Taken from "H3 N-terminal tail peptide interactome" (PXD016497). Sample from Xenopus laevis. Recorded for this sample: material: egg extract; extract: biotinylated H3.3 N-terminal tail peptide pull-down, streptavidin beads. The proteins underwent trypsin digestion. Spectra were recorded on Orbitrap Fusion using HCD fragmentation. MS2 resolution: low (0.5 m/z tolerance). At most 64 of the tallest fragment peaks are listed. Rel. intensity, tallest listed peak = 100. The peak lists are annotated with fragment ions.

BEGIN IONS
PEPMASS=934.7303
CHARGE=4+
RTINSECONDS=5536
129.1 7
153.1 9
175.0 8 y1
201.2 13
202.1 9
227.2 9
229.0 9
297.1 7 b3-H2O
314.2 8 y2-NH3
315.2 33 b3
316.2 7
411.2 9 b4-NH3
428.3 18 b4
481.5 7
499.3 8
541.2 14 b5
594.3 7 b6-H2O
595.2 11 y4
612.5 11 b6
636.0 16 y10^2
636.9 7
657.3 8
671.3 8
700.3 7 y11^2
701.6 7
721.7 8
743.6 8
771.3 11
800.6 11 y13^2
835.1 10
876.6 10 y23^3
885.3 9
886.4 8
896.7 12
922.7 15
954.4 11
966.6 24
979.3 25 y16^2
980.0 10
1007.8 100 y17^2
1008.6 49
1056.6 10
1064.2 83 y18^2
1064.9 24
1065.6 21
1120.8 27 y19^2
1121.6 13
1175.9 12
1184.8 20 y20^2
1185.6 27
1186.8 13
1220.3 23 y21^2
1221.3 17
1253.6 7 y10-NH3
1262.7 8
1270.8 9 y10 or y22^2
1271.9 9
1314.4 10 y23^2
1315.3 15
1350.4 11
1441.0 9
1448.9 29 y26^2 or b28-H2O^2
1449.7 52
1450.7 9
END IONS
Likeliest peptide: NSLLLAPMPTASTAQILGNNESIEPYTSNIYTRR
Reliability: 99%
Calculated mass: 3734.8938 Da; Precursor mass error: -0.4 ppm; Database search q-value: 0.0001; Precursor neutral mass: 3734.892 Da; Order taken from the database: N1-L3, P7-A11, S12-T13, N19-E21, S22-I23, P25-I30, Y31-R33